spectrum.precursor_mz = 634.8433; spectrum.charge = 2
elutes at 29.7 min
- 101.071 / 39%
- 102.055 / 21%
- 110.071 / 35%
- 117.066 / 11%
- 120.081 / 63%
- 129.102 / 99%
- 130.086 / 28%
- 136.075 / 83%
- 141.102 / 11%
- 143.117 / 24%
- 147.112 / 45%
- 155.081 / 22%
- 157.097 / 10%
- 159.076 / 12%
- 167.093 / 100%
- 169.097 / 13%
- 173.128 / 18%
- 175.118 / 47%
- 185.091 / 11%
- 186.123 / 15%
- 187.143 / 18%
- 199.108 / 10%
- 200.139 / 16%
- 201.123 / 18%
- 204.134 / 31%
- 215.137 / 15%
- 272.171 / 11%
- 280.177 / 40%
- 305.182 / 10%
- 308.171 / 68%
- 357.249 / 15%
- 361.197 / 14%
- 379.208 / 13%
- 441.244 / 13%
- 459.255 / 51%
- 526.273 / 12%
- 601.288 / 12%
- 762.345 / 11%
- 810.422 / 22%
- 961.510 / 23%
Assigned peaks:
147.112	y1+ +K
204.134	y2+ +G
305.182	y3+ +T
459.255	y5+ +PG
961.510	y10+
308.171	b2+ +H(cam)L
379.208	b3+ +A
526.273	b4+ +F
810.422	b7+ +IGN
129.102	y1-H2O+
130.086	y1-NH3+
186.123	y2-H2O+
441.244	y5-H2O+
361.197	b3-H2O+
167.093	a1+
280.177	a2+
155.081	int. PG
159.076	int. GT
110.071	imm(H)
120.081	imm(F)
Peptide call: H(cam)LAFIGNPGTGK
Confidence in the match: 55%
Could also be: (cam)-HLAFIGNPGTGK (10%)
Too few site-determining ions to place the modification firmly.
Neutral mass: 1267.672 Da

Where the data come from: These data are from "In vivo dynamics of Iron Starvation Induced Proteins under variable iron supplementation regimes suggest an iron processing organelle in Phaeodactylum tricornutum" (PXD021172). Sampled organism(s): Phaeodactylum tricornutum. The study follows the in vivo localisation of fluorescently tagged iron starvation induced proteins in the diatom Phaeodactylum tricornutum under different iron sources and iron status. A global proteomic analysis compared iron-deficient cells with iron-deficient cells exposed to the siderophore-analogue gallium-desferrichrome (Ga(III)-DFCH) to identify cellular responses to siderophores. Experimental condition: material: cells. Digestion was done with trypsin. Instrument used: Q Exactive Plus.